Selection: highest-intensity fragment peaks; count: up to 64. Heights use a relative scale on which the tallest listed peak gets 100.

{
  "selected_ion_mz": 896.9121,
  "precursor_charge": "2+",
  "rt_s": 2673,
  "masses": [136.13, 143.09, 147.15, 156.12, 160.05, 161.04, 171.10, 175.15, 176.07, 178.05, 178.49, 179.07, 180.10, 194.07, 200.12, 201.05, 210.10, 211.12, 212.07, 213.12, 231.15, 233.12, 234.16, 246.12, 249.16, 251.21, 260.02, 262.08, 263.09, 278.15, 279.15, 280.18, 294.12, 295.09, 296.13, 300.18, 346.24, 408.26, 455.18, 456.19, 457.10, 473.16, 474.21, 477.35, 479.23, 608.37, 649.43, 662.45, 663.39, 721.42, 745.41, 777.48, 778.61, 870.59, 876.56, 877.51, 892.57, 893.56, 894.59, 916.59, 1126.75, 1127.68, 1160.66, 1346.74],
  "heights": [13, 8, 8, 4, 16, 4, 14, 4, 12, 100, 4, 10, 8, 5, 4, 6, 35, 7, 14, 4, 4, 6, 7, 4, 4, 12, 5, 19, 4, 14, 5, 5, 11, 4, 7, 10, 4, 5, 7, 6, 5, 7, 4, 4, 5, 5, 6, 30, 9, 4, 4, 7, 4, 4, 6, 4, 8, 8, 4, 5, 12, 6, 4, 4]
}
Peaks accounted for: y1 +K = 147.15; y5 = 477.35; y6 +M = 608.37; y7 +H = 745.41; y9 +NG = 916.59; y11 +DE = 1160.66; y13 +SV = 1346.74; b2 +VA = 171.10; b3 +E = 300.18; y2-H2O = 200.12; y2-NH3 = 201.05; a2 = 143.09
Interpretation: VAEFSVDENGHMSATAK (90%)
Modified residues: none | Molecular formula: C75H117N21O28S | Calculated mass: 1791.8098 Da | Precursor error: -0.1 ppm | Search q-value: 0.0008 | Measured neutral mass: 1791.810 Da | Peptide ends: one end was not made by the enzyme

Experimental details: The proteins had been digested by trypsin. Fragmentation = HCD. Fragment masses are of low resolution, good to about 0.5 m/z.